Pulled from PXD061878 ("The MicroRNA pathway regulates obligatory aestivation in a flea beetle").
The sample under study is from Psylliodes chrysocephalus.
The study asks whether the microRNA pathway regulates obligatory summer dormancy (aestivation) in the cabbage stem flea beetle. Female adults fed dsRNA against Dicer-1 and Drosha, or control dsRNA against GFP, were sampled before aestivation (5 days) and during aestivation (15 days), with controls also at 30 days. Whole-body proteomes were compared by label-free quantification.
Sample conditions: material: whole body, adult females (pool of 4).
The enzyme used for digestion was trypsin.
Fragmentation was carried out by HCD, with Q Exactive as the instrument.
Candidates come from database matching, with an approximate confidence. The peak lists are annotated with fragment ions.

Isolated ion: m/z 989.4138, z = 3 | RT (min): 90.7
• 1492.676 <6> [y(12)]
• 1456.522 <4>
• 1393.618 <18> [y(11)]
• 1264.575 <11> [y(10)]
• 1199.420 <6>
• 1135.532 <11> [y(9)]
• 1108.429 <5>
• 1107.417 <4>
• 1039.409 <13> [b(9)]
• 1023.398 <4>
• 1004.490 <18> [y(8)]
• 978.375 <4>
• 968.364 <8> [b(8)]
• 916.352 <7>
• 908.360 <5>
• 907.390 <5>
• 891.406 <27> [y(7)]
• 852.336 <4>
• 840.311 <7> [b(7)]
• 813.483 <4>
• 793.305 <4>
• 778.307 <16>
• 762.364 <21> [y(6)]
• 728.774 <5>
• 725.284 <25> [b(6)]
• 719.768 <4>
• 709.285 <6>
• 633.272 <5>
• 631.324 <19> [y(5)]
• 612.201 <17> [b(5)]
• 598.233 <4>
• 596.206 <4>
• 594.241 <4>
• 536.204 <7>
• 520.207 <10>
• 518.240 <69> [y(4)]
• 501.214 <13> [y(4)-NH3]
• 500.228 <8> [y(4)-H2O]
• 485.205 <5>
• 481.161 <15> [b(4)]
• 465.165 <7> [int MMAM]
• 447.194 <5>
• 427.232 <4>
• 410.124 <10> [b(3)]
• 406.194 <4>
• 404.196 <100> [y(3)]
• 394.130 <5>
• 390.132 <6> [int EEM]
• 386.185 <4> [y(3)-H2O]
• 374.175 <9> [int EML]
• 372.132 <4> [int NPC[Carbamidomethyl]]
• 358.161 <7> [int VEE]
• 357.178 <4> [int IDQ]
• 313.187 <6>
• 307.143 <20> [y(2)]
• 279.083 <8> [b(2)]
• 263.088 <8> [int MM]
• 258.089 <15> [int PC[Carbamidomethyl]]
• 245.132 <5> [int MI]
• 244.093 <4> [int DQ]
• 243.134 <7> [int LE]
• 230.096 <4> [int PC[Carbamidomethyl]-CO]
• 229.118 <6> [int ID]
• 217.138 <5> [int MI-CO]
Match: M[Oxidation]MMAMIDQAC[Carbamidomethyl]SSTVEEMLEMLNPC[Carbamidomethyl]K
Confidence in the match: 55%
Could also be: MM[Oxidation]MAMIDQAC[Carbamidomethyl]SSTVEEMLEMLNPC[Carbamidomethyl]K (prob. 20%); MMM[Oxidation]AMIDQAC[Carbamidomethyl]SSTVEEMLEMLNPC[Carbamidomethyl]K (prob. 15%); MMMAM[Oxidation]IDQAC[Carbamidomethyl]SSTVEEMLEMLNPC[Carbamidomethyl]K (prob. 10%)
Organism: Psylliodes chrysocephalus | Measured neutral mass: 2965.220 Da